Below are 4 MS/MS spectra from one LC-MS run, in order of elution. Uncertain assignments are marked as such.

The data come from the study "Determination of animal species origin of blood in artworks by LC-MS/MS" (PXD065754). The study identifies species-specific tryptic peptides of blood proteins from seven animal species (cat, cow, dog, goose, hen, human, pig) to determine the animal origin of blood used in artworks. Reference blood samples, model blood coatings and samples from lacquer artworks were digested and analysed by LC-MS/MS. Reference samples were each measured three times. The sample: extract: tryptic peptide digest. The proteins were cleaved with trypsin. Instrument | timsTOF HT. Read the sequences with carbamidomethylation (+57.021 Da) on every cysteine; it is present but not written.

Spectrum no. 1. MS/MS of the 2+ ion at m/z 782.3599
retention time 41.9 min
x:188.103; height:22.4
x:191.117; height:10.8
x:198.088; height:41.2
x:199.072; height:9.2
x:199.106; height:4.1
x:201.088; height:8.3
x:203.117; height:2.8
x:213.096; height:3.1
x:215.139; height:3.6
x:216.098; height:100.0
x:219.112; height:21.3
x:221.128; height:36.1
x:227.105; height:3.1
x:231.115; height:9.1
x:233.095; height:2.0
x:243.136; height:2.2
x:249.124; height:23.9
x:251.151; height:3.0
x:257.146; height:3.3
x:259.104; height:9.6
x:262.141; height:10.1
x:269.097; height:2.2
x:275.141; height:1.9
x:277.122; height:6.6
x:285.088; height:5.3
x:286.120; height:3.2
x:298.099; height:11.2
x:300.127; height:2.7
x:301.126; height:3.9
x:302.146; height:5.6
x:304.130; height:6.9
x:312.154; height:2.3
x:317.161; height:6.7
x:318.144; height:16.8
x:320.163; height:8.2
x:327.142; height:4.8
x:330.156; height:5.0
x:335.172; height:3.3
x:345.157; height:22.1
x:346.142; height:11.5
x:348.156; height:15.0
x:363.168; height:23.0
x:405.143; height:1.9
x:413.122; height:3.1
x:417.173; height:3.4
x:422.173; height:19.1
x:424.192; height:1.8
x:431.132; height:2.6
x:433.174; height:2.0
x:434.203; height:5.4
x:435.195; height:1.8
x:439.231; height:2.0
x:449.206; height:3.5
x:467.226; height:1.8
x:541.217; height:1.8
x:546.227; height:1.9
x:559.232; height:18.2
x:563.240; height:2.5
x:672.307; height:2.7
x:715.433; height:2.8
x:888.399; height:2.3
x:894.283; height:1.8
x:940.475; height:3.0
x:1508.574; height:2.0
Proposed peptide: (+42.01)-GTFSQLSELHCDK (prob. 0.90)
Bonds covered: 9 of 12; Protein match: Hemoglobin subunit delta (HBD, P02042); Species: Homo sapiens
Ions assigned: 201.088 b2, 262.141 y2, 320.163 a3, 348.156 b3, 405.143 y3-NH3, 417.173 b4-H2O, 422.173 y3, 435.195 b4, 541.217 y4-H2O, 546.227 b5-NH3, 559.232 y4, 563.240 b5, 672.307 y5, 888.399 y7

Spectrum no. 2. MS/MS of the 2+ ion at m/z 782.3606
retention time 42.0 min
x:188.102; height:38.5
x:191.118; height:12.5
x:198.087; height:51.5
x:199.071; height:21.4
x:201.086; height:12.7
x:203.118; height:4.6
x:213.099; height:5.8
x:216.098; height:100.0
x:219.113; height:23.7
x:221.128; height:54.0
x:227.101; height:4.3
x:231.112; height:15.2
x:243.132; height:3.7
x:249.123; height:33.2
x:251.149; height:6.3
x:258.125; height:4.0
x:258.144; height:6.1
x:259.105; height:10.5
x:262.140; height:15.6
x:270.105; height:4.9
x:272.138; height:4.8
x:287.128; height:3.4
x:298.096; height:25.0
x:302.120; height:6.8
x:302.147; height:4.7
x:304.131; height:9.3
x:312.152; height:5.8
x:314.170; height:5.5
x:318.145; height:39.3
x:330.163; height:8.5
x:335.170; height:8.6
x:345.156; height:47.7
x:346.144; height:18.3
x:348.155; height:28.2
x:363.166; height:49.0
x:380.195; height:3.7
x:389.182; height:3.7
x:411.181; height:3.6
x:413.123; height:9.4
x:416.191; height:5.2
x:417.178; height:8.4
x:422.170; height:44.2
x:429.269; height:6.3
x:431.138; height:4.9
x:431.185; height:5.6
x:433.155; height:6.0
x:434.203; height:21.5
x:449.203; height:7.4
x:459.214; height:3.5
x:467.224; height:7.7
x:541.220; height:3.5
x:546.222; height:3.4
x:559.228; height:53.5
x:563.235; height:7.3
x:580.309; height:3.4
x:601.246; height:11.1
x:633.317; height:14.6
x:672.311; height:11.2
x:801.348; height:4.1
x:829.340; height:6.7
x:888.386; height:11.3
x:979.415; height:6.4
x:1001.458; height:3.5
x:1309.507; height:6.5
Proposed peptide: NTFAQ(+0.98)LSELHCDK (prob. 0.99)
Bonds covered: 10 of 12
Ions assigned: 188.102 a2, 191.118 int. FA-CO, 198.087 b2-H2O, 199.071 b2-NH3, 201.086 int. AQ(+0.98), 216.098 b2, 219.113 int. FA, 221.128 int. TF-CO, 231.112 int. TF-H2O, 243.132 int. Q(+0.98)L, 249.123 int. TF, 251.149 int. LH, 262.140 y2, 298.096 int. HC, 312.152 int. Q(+0.98)LS-H2O, 314.170 int. AQ(+0.98)L, 330.163 int. Q(+0.98)LS, 335.170 a3, 345.156 b3-H2O, 346.144 b3-NH3, 348.155 int. FAQ(+0.98), 363.166 b3, 380.195 int. ELH, 411.181 int. LHC, 413.123 int. HCD, 416.191 b4-H2O, 417.178 b4-NH3, 422.170 y3, 434.203 b4, 449.203 int. TFAQ(+0.98), 467.224 int. SELH, 541.220 y4-H2O, 546.222 b5-NH3, 559.228 y4, 672.311 y5, 801.348 y6, 888.386 y7, 1001.458 y8

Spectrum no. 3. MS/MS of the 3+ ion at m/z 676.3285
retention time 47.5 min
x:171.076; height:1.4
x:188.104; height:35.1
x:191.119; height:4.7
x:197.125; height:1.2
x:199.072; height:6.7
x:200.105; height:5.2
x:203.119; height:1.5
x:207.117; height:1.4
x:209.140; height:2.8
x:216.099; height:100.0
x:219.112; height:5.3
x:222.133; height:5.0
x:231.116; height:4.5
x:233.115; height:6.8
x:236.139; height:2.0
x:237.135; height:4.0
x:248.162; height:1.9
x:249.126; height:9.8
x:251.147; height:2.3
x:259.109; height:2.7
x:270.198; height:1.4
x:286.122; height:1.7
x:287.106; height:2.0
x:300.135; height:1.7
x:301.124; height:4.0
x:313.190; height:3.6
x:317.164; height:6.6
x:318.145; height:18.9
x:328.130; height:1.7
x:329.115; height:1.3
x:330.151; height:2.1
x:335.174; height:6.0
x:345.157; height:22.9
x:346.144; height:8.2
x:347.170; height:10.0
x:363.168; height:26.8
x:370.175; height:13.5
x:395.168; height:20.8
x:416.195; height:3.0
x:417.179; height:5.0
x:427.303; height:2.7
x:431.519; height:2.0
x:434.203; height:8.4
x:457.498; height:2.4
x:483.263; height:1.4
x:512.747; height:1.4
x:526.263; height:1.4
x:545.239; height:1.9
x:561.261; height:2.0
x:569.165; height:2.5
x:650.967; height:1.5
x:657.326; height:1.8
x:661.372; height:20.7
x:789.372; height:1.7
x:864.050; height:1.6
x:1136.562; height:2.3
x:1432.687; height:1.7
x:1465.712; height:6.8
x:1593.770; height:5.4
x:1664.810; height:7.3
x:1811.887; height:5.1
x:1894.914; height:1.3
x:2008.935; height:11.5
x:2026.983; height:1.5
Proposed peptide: NTFAQLSELHCDKLHVD (prob. 0.99)
Bonds covered: 8 of 16
Ions assigned: 188.104 a2, 191.119 int. FA-CO, 199.072 b2-NH3, 200.105 int. AQ, 209.140 int. HV-CO, 216.099 b2, 219.112 int. FA, 231.116 int. TF-H2O, 233.115 y2, 237.135 int. HV, 249.126 int. TF, 313.190 int. AQL, 335.174 a3, 345.157 b3-H2O, 346.144 b3-NH3, 347.170 int. FAQ, 363.168 b3, 370.175 y3, 416.195 b4-H2O, 417.179 b4-NH3, 434.203 b4, 483.263 y4, 545.239 b5-NH3, 1136.562 y9, 1465.712 y12, 1593.770 y13, 1664.810 y14, 1811.887 y15, 1894.914 y16-H2O, 2026.983 p

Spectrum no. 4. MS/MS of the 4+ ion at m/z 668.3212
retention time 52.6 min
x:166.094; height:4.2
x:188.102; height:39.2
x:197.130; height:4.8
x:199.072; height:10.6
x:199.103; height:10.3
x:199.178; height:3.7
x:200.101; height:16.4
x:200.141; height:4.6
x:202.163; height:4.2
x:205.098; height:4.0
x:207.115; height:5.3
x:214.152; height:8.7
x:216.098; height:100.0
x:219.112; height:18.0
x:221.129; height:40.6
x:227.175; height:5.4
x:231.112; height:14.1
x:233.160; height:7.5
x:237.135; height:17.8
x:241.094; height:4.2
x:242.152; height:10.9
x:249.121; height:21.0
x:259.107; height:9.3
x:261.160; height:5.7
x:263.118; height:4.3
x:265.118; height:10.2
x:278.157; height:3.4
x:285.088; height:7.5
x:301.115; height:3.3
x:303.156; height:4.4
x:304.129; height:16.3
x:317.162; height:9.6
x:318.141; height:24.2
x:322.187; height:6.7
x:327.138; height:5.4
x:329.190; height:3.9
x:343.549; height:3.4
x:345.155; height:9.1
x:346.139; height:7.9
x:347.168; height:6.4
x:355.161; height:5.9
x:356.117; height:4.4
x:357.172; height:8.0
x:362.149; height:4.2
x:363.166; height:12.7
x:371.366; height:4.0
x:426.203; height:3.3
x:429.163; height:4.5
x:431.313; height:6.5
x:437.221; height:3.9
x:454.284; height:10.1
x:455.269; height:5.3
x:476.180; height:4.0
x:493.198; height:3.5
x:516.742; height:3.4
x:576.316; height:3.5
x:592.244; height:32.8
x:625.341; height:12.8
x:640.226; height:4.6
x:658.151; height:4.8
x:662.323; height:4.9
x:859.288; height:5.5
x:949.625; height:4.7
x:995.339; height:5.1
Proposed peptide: no reliable match